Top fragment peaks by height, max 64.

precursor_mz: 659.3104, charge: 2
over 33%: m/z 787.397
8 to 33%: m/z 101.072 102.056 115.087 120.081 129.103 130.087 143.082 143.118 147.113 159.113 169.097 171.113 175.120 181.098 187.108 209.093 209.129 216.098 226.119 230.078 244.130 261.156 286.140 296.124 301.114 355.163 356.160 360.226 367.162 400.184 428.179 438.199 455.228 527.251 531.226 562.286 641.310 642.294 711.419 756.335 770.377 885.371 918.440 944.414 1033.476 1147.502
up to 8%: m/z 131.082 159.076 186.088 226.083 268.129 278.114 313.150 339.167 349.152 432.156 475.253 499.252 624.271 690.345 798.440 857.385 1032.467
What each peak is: 787.40 y7+ | 129.10 y1-H2O+ | 171.11 b2+ | 143.12 a2+ | 428.18 internal PQSD | 562.29 y5+ | 301.11 internal ADN | 527.25 internal PQSDV | 147.11 y1+ | 101.07 imm Q | 261.16 y2+ | 286.14 b3+ | 360.23 y3+ | 918.44 y8+ | 770.38 y7-NH3+ | 1147.50 y10+ | 531.23 b5+ | 400.18 b4+ | 756.34 b7+ | 130.09 y1-NH3+ | 244.13 y2-NH3+ | 690.35 y6+ | 313.15 internal PQS | 432.16 internal ADNM | 475.25 y4+ | 268.13 b3-H2O+
Match: VADNMPQSDVNK, 0.99
Monoisotopic mass: 1316.6031 Da
Error: +2.4 ppm
Share of listed intensity explained: 52%
Protein: Pre-mRNA-splicing factor RBM22 (Dmel\CG14641, Q95RB1)
Position in protein: 103-114
Taxon: Drosophila melanogaster
Measured neutral mass: 1316.606 Da
Order taken from the database: V1-A2

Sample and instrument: Source organism: Drosophila melanogaster. Protease used: trypsin. Spectra were recorded on Q Exactive using HCD fragmentation.